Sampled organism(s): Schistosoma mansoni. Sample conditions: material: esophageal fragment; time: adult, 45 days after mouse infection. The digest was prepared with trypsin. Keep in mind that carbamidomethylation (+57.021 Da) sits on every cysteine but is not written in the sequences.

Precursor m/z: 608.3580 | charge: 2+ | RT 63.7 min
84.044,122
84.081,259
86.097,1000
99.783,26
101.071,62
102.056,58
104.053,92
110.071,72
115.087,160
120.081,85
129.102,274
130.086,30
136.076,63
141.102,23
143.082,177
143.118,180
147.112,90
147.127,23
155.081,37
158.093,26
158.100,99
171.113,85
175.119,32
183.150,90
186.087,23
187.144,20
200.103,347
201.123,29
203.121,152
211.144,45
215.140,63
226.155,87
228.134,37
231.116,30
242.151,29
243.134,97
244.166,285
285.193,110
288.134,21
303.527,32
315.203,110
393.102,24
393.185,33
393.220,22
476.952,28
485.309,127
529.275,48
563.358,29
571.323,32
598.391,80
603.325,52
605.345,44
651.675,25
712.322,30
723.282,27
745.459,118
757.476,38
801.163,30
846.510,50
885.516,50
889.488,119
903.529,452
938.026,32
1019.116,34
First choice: AAGLGTFLGLAPK 99%
Molecular formula: C57H94N14O15
Matched intensity: 66%
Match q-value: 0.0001
Precursor neutral mass: 1214.701 Da
Explained peaks: 86.097 is Imm-L/I | 903.529 is y9 | 200.103 is b3 | 244.166 is y2 | 129.102 is y1-H2O | 84.081 is Imm-K-NH3 | 143.118 is internal-GL-CO | 143.082 is b2 | 115.087 is a2 | 485.309 is y5 | 745.459 is y7 | 315.203 is y3 | 147.112 is y1 | 226.155 is y2-H2O | 120.081 is Imm-F | 171.113 is internal-GL | 598.391 is y6 | 885.516 is y9-H2O | 846.510 is y8 | 228.134 is internal-GLG | 130.086 is y1-NH3 | 242.151 is internal-AGL